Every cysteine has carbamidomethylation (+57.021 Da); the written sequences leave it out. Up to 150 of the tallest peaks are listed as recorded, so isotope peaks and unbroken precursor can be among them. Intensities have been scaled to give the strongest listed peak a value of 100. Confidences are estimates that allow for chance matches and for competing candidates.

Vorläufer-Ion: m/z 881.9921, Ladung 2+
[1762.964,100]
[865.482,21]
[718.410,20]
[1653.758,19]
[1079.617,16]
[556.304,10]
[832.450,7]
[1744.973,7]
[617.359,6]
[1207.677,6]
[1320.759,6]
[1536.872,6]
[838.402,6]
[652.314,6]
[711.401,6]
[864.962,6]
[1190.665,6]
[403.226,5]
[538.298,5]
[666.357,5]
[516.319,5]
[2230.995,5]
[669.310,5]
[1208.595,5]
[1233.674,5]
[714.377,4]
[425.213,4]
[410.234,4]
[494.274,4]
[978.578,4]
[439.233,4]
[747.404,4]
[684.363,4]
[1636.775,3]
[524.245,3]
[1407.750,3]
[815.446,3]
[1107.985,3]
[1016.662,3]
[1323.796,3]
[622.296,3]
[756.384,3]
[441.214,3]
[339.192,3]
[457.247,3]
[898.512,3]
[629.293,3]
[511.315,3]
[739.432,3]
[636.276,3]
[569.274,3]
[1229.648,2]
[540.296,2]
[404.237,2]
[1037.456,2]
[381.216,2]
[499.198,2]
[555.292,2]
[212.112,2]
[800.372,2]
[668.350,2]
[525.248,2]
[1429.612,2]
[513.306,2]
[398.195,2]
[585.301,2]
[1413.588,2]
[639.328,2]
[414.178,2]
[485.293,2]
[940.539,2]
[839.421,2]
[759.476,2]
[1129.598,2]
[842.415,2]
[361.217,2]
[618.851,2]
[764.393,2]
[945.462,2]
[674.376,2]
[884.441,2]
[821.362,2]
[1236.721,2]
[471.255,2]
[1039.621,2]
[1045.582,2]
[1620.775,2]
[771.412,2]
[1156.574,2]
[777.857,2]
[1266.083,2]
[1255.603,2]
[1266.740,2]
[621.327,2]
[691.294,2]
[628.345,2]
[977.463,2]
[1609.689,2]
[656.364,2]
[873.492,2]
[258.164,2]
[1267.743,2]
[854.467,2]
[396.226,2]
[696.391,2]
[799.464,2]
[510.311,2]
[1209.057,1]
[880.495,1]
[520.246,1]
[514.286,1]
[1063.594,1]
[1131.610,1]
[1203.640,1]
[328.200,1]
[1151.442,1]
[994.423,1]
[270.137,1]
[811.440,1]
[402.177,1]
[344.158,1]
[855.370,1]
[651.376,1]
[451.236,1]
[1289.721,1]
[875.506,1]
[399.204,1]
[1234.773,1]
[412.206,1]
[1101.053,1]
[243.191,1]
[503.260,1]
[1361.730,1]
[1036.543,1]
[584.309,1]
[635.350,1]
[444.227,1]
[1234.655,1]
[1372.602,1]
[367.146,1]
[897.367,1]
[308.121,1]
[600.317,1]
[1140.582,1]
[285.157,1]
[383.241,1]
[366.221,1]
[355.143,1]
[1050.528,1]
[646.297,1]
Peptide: VQGASLQTLFTTIQQK (high)
Molecular formula: C78H131N21O25; Monoisotopic mass: 1761.9625 Da; Mass error: +4.1 ppm; Explained intensity: 27%; Bonds covered: 11 of 15; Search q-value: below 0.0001; Source protein: TonB-linked outer membrane protein, SusC/RagA family (SAMN05444388_1248, A0A1M5W6C8); Residues: 53-68; Organism: Flavobacterium johnsoniae; Measured neutral mass: 1761.970 Da; Order not shown by the fragments: Q2-G3, A4-S5, Q14-K16
Ion assignments: 285.16 -> b3; 344.16 -> int QGAS; 403.23 -> y3; 425.21 -> b5-H2O; 471.26 -> int TIQQ; 516.32 -> y4; 538.30 -> b6-H2O; 556.30 -> b6; 617.36 -> y5; 666.36 -> b7-H2O; 684.36 -> b7; 718.41 -> y6; 832.45 -> y15++; 865.48 -> y7; 873.49 -> prec-NH3++; 898.51 -> b9; 978.58 -> y8; 1045.58 -> b10; 1079.62 -> y9; 1129.60 -> b11-NH3; 1190.67 -> y10-NH3; 1207.68 -> y10; 1229.65 -> b12-H2O; 1320.76 -> y11

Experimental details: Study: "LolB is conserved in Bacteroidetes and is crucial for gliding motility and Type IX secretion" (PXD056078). Derived from Flavobacterium johnsoniae. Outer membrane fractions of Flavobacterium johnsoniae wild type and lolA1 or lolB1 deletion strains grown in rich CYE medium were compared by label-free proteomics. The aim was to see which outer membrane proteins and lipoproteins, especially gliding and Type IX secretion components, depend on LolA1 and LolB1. Protease: trypsin. Instrument: timsTOF Pro.